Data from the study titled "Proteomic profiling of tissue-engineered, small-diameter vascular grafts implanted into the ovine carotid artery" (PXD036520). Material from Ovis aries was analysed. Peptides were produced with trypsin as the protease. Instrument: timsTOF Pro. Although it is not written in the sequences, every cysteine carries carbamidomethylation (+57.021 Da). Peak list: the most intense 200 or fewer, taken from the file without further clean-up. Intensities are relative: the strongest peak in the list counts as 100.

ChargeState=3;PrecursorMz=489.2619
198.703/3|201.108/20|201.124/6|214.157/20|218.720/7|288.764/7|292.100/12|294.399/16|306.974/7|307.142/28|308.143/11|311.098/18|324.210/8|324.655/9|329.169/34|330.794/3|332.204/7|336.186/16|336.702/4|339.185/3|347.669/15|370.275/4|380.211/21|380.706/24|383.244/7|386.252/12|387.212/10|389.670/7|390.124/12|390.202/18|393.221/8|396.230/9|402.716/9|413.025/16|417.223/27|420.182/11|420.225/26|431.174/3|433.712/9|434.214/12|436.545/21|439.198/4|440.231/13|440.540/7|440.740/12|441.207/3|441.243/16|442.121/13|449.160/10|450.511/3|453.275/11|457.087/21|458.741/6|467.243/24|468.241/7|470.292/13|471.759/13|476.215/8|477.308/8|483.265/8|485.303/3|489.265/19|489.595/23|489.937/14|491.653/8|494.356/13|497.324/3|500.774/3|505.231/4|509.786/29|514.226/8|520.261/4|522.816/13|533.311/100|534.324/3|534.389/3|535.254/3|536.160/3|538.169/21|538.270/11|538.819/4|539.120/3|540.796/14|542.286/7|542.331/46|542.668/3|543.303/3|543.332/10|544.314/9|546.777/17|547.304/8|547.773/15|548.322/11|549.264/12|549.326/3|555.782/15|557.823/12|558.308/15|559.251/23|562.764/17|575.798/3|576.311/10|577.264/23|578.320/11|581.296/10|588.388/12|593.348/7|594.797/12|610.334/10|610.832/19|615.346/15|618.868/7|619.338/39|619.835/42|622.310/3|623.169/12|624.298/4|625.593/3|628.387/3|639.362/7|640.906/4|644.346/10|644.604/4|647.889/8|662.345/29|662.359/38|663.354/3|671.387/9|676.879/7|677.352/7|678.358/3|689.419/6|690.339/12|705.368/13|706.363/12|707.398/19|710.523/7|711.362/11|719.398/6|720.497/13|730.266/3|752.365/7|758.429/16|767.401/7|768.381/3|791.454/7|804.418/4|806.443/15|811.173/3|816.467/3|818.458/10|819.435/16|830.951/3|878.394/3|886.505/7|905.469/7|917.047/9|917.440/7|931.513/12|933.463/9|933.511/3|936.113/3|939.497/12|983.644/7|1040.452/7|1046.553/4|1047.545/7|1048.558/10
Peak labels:
307.142  y2
420.225  y3
533.311  y4
662.359  y5
619.338  y10++
485.303  b4
542.331  b5
804.418  b7
402.716  b7++
933.463  b8
467.243  b8++
1046.553  b9
644.346  y5-H2O
546.777  y9-NH3++
610.334  y10-H2O++
610.832  y10-NH3++
201.124  a2
905.469  a8
483.265  precursor-H2O+++
489.265  precursor+++
390.202  int FEL
505.231  int DFEL
308.143  y2 isotope
489.595  precursor+++ isotope
543.332  b5 isotope
619.835  y10++ isotope
Top hit: DLKKGDFELLCK [high, 99%]
Chemical formula: C65H108N16O20S
Precursor mass error: -0.5 ppm
Cleavages seen: 7 of 11
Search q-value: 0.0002
Precursor neutral mass: 1464.764 Da
Order not shown by the fragments: D1-L2, D6-F7, C11-K12